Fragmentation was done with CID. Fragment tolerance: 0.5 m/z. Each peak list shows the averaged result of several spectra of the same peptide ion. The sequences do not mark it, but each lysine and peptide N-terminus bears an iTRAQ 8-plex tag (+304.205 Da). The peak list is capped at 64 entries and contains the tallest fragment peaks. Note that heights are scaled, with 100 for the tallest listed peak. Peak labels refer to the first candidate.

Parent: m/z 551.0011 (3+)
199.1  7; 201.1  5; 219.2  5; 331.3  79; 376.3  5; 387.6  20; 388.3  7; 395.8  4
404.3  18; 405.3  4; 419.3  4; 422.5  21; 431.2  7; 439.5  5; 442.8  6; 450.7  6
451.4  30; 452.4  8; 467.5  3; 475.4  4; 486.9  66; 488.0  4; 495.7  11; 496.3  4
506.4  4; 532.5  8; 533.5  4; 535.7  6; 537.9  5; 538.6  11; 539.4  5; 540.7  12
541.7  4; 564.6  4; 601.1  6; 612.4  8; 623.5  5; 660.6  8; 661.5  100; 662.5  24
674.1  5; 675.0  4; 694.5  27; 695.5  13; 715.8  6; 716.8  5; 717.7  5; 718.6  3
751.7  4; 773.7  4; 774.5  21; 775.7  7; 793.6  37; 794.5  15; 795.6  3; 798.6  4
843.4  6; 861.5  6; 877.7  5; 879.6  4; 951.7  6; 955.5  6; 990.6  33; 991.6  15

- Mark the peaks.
  451.4 (y1 +K), 661.5 (y3 +PI), 395.8 (y4++ +E), 877.7 (y5 +S), 419.3 (b1 +N), 532.5 (b2 +L), 774.5 (b4 +EL), 861.5 (b5 +S), 422.5 (b5-H2O++), 331.3 (y3++ or b3++), 387.6 (b4++ or y4-NH3++), 486.9 (b6-H2O++ or y6-H2O++), 495.7 (b6++ or y6++), 990.6 (b6 or y6), 452.4 (y1 iso1), 533.5 (b2 iso1), 662.5 (y3 iso1), 775.7 (b4 iso1)

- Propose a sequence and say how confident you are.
  NLELSEPIK
Confidence: confident

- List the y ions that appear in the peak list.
  y1, y3, y4 and y5.

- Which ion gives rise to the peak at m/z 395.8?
  The ion at m/z 395.8 is y4++, corresponding to the last 4 residues (EPIK), charge 2+.

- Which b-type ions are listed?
  b1, b2, b4 and b5.